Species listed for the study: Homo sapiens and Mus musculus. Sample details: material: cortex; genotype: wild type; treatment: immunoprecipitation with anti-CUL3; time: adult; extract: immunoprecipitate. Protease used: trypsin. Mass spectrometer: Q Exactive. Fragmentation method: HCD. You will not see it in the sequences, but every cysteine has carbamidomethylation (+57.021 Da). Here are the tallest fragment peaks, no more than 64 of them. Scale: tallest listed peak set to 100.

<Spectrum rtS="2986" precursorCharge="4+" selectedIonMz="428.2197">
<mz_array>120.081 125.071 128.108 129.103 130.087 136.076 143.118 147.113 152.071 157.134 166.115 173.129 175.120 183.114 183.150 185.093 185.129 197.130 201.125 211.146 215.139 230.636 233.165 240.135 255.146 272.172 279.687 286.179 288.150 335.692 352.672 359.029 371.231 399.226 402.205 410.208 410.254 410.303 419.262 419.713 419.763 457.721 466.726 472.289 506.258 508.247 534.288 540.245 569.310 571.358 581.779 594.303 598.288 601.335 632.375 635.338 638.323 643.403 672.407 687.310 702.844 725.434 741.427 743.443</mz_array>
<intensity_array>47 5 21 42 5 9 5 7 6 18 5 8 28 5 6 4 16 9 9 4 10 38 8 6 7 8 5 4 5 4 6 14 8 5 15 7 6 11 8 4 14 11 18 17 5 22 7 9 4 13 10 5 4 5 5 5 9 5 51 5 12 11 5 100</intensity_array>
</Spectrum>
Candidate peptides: {"LKEIFM(ox)Q(deam)VEDERR": "99%"}
Modifications: oxidation on M6 and deamidation on Q7
Intensity explained: 27%
Bonds covered: 9 of 12
Neutral mass: 1708.850 Da
Order not fixed by the main ion series: L1-E3, I4-F5
Annotation:
  175.120 y(1)
  166.115 y(2)²⁺
  230.636 y(3)²⁺
  288.150 y(4)²⁺
  352.672 y(5)²⁺
  402.205 y(6)²⁺
  466.726 y(7)²⁺
  540.245 y(8)²⁺
  371.231 b(3)
  687.310 y(5)-NH3
  457.721 y(7)-H2O²⁺
  508.247 y(8)-CH4SO²⁺
  120.081 imm(F)